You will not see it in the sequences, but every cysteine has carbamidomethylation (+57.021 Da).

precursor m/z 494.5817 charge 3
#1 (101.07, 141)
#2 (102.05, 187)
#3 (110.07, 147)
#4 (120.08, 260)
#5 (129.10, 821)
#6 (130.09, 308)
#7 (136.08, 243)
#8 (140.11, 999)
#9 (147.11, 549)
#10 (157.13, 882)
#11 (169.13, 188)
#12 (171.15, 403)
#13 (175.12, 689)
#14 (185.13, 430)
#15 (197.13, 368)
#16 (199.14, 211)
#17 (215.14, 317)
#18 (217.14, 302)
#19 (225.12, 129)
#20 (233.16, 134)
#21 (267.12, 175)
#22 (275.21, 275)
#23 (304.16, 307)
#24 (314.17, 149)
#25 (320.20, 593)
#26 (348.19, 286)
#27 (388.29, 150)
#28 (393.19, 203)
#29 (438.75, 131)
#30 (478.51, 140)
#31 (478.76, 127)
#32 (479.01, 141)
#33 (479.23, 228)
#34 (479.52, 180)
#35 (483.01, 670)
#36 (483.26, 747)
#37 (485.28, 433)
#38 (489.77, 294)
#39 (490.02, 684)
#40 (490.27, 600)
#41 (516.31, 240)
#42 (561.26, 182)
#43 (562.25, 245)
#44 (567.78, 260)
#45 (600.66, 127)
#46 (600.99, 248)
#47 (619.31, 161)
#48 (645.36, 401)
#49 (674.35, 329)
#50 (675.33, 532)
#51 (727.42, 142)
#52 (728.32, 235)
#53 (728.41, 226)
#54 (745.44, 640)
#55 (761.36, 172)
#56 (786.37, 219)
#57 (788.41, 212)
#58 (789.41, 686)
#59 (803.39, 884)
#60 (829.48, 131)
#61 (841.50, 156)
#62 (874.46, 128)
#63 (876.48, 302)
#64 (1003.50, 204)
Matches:
1) K[Propionyl]YMEENDQLKK (65%)
2) [Propionyl]-KYMEENDQLKK (5%)
3) something unlisted (30%)
Marked peaks (top candidate): imm. Q 101.07, imm. E 102.05, y1-H2O 129.10, y1-NH3 130.09, imm. Y 136.08, y1 147.11, a1 157.13, y2 275.21, a2 320.20, b2 348.19, y3 388.29, b3 479.23, y9^2+ 567.78, y6-H2O 727.42, y7 874.46, y8 1003.50

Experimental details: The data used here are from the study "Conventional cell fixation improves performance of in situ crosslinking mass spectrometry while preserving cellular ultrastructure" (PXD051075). The study's record names Escherichia coli and Homo sapiens. Sample details: strain: A549; material: cells; treatment: 4% formaldehyde fixation; dose: 1 mM labeling reagent; time: 30 min labeling; medium: Ham's F-12K with 10% FBS. Digestion enzyme: trypsin. How were the spectra acquired? On Orbitrap Eclipse, using HCD.